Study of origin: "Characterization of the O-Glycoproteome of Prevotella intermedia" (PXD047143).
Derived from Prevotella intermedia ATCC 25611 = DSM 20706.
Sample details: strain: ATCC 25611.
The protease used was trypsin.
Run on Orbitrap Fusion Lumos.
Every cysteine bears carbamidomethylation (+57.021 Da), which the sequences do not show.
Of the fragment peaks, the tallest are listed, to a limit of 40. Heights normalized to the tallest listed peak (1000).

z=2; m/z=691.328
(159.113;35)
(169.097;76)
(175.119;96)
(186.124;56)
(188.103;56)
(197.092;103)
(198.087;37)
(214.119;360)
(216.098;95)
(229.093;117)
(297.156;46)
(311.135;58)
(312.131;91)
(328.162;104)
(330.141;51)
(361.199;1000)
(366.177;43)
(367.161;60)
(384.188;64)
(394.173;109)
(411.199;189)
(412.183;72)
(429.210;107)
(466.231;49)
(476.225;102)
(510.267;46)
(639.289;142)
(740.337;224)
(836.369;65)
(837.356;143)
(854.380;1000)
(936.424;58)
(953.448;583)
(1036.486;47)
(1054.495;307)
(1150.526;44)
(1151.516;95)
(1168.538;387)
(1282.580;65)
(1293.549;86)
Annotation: 175.119 y1, 361.199 y2, 476.225 y3, 639.289 y4, 740.337 y5, 854.380 y6, 953.448 y7, 1054.495 y8, 1168.538 y9, 1282.580 y10, 214.119 b2, 328.162 b3, 429.210 b4, 836.369 y6-H2O, 837.356 y6-NH3, 936.424 y7-NH3, 1036.486 y8-H2O, 1150.526 y9-H2O, 1151.516 y9-NH3, 197.092 b2-NH3, 311.135 b3-NH3, 411.199 b4-H2O, 412.183 b4-NH3, 510.267 b5-H2O, 186.124 a2, 188.103 internal NT-CO, 198.087 internal NT-H2O, 216.098 internal NT, 229.093 internal NN, 312.131 internal NNT-H2O, 330.141 internal NNT
What it could be:
1. VNNTVNTYDWR | 99%
Mods: none; Chemical formula: C60H88N18O20; Intensity explained: 91%; Bond coverage: 10 of 10; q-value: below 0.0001; Stretches of unproven order: none